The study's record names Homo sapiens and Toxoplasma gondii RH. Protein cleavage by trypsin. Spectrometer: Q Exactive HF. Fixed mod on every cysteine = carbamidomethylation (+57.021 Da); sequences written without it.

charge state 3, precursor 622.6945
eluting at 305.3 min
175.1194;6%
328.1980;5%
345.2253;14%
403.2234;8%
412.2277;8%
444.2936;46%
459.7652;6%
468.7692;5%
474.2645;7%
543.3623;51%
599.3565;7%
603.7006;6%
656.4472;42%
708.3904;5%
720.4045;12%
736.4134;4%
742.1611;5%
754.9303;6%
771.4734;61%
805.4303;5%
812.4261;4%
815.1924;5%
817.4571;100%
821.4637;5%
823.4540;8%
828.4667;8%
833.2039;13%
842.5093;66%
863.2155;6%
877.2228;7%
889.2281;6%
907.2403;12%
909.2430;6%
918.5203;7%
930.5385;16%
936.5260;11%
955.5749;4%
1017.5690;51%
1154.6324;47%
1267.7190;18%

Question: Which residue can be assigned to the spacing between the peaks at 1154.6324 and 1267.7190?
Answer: Taking the difference yields 113.0866, in agreement with leucine or isoleucine (L/I), residue mass 113.0841.

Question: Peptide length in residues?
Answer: The peptide has 16 residues.

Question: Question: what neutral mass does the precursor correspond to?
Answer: Neutral mass = 3 × (m/z − 1.00728) = 1865.062 Da.

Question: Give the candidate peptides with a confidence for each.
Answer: LPFLQIHSLPVFALDR [near certain]

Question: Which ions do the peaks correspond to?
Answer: 817.46 (y7), 1017.57 (y9), 1154.63 (y10), 1267.72 (y11), 930.54 (y8), 720.40 (y6), 936.53 (b8), 828.47 (y14(2+)), 403.22 (y3), 918.52 (b8-H2O), 599.36 (b5), 474.26 (y4), 754.93 (y13(2+)), 459.77 (b8-H2O(2+)), 175.12 (y1), 468.77 (b8(2+)), 736.41 (internal PFLQIH)

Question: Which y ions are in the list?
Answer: y1, y3, y4, y6, y7, y8, y9, y10, y11, y13 and y14.

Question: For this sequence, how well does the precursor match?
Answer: The error is +2.9 ppm relative to the theoretical m/z of 622.6927.

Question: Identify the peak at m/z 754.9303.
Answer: m/z 754.9303 is y13(2+): the last 13 residues (LQIHSLPVFALDR), charge 2+.